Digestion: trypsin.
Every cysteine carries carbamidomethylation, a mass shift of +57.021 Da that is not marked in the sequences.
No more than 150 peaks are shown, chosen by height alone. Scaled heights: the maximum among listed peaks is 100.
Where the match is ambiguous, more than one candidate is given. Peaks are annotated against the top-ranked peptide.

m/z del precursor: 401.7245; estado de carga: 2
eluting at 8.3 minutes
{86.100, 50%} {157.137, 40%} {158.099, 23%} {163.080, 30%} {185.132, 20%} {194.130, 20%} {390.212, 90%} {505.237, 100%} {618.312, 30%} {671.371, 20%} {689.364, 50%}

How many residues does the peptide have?
Peptide length = 8 residues.

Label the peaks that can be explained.
390.212 y4 | 505.237 y5 | 618.312 y6 | 689.364 y7 | 185.132 b2 | 157.137 a2

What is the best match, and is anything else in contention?
1) IAIN(deam)GTGR - very high

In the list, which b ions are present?
b2.

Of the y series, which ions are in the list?
y4, y5, y6 and y7.

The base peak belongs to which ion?
The identity of the m/z 505.237 peak is y5: the last 5 residues (NGTGR), charge 1+.